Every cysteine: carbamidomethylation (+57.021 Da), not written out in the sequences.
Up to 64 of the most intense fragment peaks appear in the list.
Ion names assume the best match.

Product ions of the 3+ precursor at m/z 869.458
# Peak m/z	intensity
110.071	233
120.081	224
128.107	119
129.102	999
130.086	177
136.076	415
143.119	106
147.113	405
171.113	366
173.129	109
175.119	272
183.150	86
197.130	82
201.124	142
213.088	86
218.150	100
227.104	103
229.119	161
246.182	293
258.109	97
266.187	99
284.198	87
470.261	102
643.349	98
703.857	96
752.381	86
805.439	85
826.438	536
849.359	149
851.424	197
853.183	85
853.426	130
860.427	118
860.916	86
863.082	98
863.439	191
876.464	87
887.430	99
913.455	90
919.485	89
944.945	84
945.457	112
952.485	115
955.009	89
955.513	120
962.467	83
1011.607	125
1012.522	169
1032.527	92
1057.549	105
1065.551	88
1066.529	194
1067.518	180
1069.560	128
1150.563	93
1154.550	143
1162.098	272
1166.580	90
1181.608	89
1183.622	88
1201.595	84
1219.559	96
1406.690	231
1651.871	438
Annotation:
m/z 147.113: y1
m/z 246.182: y2
m/z 1011.607: y9
m/z 1651.871: y15
m/z 826.438: y15++
m/z 919.485: y17++
m/z 955.009: y18++
m/z 1012.522: y19++
m/z 1162.098: y22++
m/z 284.198: b2
m/z 171.113: b3++
m/z 470.261: b4
m/z 955.513: b9
m/z 1181.608: b11
m/z 129.102: y1-H2O
m/z 130.086: y1-NH3
m/z 266.187: b2-H2O
m/z 752.381: b7-NH3
m/z 703.857: b13-NH3++
m/z 952.485: b18-H2O++
m/z 1065.551: b20-NH3++
m/z 128.107: a1
m/z 197.130: int. VP
m/z 201.124: int. ID-CO
m/z 227.104: int. PE
m/z 229.119: int. ID
Sequence: [Acetyl]-LKGEIDASVPELEGDLRGPQVDVK
Est. probability: 85%
Also possible: something unlisted (15%)
PTMs: acetylation on the N-terminus
Molecular formula: C113H188N30O40
Calculated mass: 2605.3599 Da
Bond coverage: 11 of 23
Taxon: Homo sapiens
Order not shown by the fragments: L1-K2, S8-V9, P10-E11, L12-D15, L16-D22

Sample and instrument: Organism: Homo sapiens. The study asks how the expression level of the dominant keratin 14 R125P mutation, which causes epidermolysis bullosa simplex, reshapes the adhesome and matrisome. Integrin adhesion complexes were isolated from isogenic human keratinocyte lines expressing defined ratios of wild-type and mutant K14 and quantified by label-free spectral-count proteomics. Sample conditions: material: integrin adhesion complexes from keratinocytes; time: 72 h culture; extract: DTBP-crosslinked integrin adhesion complex isolation, in-gel trypsin digestion. The digestion used trypsin. The instrument was Q Exactive HF.